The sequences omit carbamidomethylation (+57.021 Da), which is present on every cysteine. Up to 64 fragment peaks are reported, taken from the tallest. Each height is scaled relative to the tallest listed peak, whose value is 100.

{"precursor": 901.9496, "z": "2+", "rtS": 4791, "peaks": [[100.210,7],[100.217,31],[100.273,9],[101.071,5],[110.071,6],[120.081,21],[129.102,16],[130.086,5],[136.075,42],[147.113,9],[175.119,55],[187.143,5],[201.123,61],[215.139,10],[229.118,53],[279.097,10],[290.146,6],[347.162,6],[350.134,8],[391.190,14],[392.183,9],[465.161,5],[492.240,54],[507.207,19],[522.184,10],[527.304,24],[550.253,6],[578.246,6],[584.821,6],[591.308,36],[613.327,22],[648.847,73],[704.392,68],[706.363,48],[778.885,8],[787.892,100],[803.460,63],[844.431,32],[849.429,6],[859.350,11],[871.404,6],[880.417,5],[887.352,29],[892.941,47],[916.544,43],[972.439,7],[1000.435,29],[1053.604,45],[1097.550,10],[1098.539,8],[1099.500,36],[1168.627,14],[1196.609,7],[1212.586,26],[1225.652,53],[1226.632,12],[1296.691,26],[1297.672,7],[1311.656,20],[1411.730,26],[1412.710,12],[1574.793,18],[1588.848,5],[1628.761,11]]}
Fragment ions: 175.119: y1 +R; 290.146: y2 +D; 391.190: y3 +T; 492.240: y4 +T; 591.308: y5 +V; 704.392: y6 +L; 803.460: y7 +V; 916.544: y8 +L; 1053.604: y9 +H; 527.304: y9²⁺; 1168.627: y10 +D; 584.821: y10²⁺; 1225.652: y11 +G; 613.327: y11²⁺; 1296.691: y12 +A; 648.847: y12²⁺; 706.363: y13²⁺ +D; 1574.793: y14 +Y; 787.892: y14²⁺; 844.431: y15²⁺ +I; 229.118: b2 +DI; 392.183: b3 +Y; 507.207: b4 +D; 578.246: b5 +A; 887.352: b8 +GDH; 1000.435: b9 +L; 1099.500: b10 +V; 550.253: b10²⁺; 1212.586: b11 +L; 1311.656: b12 +V; 1412.710: b13 +T; 1628.761: b15 +TD; 778.885: y14-H2O²⁺; 201.123: a2; 972.439: a9; 892.941: precursor-H2O²⁺; 279.097: YD internal; 350.134: YDA internal; 110.071: Imm-H; 136.075: Imm-Y
Top hit: DIYDAGDHLVLVTTDR [0.99]
PTMs: none
Theoretical neutral mass: 1801.8846 Da
Explained intensity: 84%
Cleavages seen: 15 of 15
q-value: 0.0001
Order not shown by the fragments: none

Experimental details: The sample was sourced from Marchantia polymorpha. Experimental condition: run type: fraction series; material: thallus with rhizoids; pooled conditions: Tak-1, Tak-2, Mpfer-1, Mpmri-1; extract: strong cation exchange fractionation; fraction: SCX fraction 6. Protease: trypsin. The fragmentation method was HCD, and the measurements were made on Q Exactive Plus.